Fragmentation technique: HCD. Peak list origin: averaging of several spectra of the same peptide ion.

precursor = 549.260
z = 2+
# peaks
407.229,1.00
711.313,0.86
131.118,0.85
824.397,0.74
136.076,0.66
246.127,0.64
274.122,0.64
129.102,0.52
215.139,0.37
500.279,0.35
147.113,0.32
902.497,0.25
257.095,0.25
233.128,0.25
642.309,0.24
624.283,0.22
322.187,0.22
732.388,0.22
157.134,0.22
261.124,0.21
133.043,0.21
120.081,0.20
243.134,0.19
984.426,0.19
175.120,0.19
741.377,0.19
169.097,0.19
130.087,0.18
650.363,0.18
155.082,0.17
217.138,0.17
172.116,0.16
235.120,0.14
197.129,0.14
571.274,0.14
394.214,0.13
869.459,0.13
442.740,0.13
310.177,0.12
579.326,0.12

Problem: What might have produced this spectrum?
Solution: LC[Carbamidomethyl]ISGC[Carbamidomethyl]PYK 0.99

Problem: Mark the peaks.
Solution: y1-H2O 129.102, y1-NH3 130.087, immonium C(cam) 133.043, immonium Y 136.076, y1 147.113, int(PY-CO) 233.128, a2 246.127, int(PY) 261.124, b2 274.122, y2 310.177, y3 407.229, y5 624.283, y6 711.313, y7 824.397, y8 984.426

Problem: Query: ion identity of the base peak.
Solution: Ion y3 is the peak at m/z 407.229: the last 3 residues (PYK), charge 1+.

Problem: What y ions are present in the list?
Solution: y1, y2, y3, y5, y6, y7 and y8.